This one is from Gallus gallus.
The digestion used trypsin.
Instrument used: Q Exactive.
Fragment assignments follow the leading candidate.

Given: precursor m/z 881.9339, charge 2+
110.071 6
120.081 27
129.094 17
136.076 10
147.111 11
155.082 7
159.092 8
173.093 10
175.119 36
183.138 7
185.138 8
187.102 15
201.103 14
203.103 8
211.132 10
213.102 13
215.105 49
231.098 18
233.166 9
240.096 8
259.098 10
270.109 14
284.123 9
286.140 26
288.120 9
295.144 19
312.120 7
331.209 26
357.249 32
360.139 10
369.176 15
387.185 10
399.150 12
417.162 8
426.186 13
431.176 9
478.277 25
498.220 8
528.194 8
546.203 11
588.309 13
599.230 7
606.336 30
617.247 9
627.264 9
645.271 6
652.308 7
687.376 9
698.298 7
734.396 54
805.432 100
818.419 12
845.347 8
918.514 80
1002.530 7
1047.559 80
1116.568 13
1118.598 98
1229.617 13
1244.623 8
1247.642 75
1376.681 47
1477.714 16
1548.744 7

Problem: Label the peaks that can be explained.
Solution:
- y(7)+, 805.43
- y(10)+, 1118.60
- y(9)+, 1047.56
- y(8)+, 918.51
- y(11)+, 1247.64
- y(6)+, 734.40
- b(2)+, 215.11
- y(12)+, 1376.68
- y(1)+, 175.12
- y(5)+, 606.34
- imm(F), 120.08
- y(3)+, 331.21
- b(3)+, 286.14
- y(4)+, 478.28
- int. TE, 231.10
- y(13)+, 1477.71
- b(4)-H2O+, 369.18
- int. DAT-H2O, 270.11
- y(11)-H2O+, 1229.62
- b(4)+, 387.19
- int. AT, 173.09
- int. TEE, 360.14
- int. ATEE, 431.18
- int. DAT, 288.12
- b(6)-H2O+, 627.26
- b(5)-H2O+, 498.22
- int. DATE, 417.16
- b(8)+, 845.35
- int. TE-CO, 203.10
- int. AT-H2O, 155.08
- b(7)-H2O+, 698.30
- b(6)+, 645.27

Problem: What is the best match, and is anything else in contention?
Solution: VDATEEAELAQQFGVR, probability 0.99

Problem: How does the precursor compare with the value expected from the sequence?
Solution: The expected m/z is 881.9339, making the error -0.1 ppm.

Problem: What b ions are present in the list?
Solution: b2, b3, b4, b6 and b8.

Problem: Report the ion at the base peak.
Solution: m/z 805.432 represents y(7)+, namely the last 7 residues (AQQFGVR), charge 1+.

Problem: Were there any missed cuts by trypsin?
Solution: None present.